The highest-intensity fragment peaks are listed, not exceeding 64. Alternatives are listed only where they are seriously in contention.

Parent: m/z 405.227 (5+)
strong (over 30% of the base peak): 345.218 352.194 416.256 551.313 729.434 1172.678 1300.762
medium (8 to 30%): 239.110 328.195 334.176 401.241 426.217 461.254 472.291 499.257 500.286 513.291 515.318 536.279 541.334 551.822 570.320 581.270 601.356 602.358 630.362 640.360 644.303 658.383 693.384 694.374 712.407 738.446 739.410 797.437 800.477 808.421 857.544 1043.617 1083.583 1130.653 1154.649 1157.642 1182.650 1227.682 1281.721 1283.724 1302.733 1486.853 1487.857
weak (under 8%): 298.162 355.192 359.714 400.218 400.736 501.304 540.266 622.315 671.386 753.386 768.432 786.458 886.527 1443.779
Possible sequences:
#1 THLPSWKAGTGRKSVAGLR - confident
Modifications: none
Elemental formula: C89H148N30O24
Bonds covered: 12 of 18
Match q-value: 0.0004
Source protein: Zinc finger protein 22 (ZNF22, P17026)
Precursor neutral mass: 2021.099 Da
Ions assigned:
m/z 345.22: y3 +GLR
m/z 416.26: y4 +A
m/z 515.32: y5 +V
m/z 602.36: y6 +S
m/z 886.53: y8 +RK
m/z 472.29: y9²⁺ +G
m/z 551.31: y11²⁺ +GT
m/z 1172.68: y12 +A
m/z 1300.76: y13 +K
m/z 1486.85: y14 +W
m/z 239.11: b2 +TH
m/z 352.19: b3 +L
m/z 536.28: b5 +PS
m/z 461.25: b8²⁺ +WKA
m/z 540.27: b10²⁺ +GT
m/z 328.20: y3-NH3
m/z 1083.58: y11-H2O
m/z 1154.65: y12-H2O
m/z 1283.72: y13-NH3
m/z 334.18: b3-H2O
m/z 499.26: internal PSWK
m/z 551.82: y11²⁺+i
m/z 1487.86: y14+i

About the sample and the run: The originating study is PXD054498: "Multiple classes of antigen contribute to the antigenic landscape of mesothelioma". The origin of the sample is Homo sapiens. Recorded for this sample: material: pleural effusion cells; clinical group: epithelioid malignant pleural mesothelioma; extract: HLA class I peptides (W6/32 immunoprecipitation). Proteolytic digestion was not part of the sample preparation. Instrument = Bruker Daltonics timsTOF series.